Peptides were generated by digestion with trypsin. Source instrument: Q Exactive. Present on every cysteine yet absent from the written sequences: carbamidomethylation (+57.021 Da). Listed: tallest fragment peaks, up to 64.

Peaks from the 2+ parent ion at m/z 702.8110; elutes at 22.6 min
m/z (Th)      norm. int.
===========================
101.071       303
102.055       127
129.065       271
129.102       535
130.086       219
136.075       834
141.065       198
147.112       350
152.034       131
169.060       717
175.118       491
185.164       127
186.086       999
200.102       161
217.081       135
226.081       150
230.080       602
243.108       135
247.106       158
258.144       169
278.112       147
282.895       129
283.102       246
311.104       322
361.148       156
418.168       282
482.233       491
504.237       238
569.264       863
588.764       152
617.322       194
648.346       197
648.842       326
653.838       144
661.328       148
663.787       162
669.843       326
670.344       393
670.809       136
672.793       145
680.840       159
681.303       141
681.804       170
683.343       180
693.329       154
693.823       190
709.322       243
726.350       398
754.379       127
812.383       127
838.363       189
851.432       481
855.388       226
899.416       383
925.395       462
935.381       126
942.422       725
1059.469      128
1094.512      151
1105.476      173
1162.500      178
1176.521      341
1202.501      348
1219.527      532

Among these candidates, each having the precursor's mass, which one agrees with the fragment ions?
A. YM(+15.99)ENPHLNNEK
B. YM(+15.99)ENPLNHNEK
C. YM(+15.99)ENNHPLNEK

YM(+15.99)ENPHLNNEK, candidate A. A count of matched b and y ions gives 7 for A, 5 for B and 4 for C.

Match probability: 0.99
Peak assignments:
| m/z | ion |
|---|---|
| 147.112 | y1 |
| 504.237 | y4 |
| 617.322 | y5 |
| 754.379 | y6 |
| 851.432 | y7 |
| 1094.512 | y9 |
| 311.104 | b2 |
| 129.102 | y1-H2O |
| 130.086 | y1-NH3 |
| 258.144 | y2-H2O |
| 247.106 | b2-CH4SO |
| 670.809 | precursor-CH4SO++ |
| 102.055 | Imm-E |
| 136.075 | Imm-Y |